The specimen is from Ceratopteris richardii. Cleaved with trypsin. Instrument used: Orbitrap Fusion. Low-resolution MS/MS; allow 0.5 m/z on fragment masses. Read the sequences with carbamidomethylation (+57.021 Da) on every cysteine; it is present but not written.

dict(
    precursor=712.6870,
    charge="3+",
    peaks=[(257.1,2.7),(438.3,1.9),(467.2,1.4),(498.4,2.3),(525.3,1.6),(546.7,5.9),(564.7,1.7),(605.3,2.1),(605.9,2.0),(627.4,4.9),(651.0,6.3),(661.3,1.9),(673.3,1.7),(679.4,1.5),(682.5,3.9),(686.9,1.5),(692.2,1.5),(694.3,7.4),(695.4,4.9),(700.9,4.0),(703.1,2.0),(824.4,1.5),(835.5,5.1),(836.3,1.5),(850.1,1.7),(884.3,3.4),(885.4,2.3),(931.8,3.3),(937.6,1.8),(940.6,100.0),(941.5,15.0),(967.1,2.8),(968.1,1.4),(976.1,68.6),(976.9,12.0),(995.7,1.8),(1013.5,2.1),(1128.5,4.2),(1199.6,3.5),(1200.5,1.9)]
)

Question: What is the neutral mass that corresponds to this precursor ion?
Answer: Using (m/z − 1.00728) × 3, the mass is 2135.039 Da.

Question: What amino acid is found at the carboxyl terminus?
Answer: K, that is, lysine.

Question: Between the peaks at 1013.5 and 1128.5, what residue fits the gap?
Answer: gap=115.0; residue=aspartate (D); residue mass=115.0

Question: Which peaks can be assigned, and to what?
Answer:
m/z 940.6: y16^2
m/z 976.1: y17^2
m/z 835.5: y14^2
m/z 1128.5: y9
m/z 682.5: y5
m/z 1199.6: y10
m/z 884.3: y7
m/z 967.1: y17-H2O^2
m/z 885.4: y7+i
m/z 1013.5: y8
m/z 1200.5: y10+i
m/z 937.6: b9

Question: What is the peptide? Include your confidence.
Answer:
- GKAPITQQLADESDEDYKK 99%

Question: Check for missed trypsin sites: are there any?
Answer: Uncut after K2 and K18; total 2.